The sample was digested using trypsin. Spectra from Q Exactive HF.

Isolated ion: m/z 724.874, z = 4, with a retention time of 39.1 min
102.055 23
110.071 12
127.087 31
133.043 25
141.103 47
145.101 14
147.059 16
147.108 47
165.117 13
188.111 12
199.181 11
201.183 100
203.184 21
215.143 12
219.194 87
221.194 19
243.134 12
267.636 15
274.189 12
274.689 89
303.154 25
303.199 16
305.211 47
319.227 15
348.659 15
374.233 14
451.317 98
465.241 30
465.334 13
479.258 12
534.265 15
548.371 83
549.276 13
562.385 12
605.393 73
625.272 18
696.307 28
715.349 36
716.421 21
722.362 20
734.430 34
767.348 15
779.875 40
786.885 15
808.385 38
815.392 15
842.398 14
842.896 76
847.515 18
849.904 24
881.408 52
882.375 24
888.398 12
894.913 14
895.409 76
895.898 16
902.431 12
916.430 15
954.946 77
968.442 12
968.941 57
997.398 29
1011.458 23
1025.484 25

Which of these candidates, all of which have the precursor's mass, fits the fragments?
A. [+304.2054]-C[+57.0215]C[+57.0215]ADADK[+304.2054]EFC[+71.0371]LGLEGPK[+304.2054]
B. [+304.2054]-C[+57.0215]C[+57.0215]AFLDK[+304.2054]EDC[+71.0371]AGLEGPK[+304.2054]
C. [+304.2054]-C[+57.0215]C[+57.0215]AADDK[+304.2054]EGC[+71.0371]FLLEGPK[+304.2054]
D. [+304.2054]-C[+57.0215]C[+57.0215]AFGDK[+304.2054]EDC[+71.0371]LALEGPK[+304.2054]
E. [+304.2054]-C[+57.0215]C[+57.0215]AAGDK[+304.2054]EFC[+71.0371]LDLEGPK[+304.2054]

[+304.2054]-C[+57.0215]C[+57.0215]AADDK[+304.2054]EGC[+71.0371]FLLEGPK[+304.2054], labeled C.

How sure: 90%
Ion assignments:
* 451.32 = y1 +K[+304.2054]
* 548.37 = y2 +P
* 274.69 = y2^2
* 605.39 = y3 +G
* 303.20 = y3^2
* 734.43 = y4 +E
* 847.52 = y5 +L
* 465.24 = b1 +[+304.2054]-C[+57.0215]
* 625.27 = b2 +C[+57.0215]
* 696.31 = b3 +A
* 767.35 = b4 +A
* 882.38 = b5 +D
* 997.40 = b6 +D
* 715.35 = b7^2 +K[+304.2054]
* 779.88 = b8^2 +E
* 808.39 = b9^2 +G
* 895.41 = b10^2 +C[+71.0371]
* 968.94 = b11^2 +F
* 1025.48 = b12^2 +L
* 716.42 = y4-H2O
* 243.13 = int LE
* 102.06 = immonium E
* 133.04 = immonium C(cam)
* 305.21 = intact tag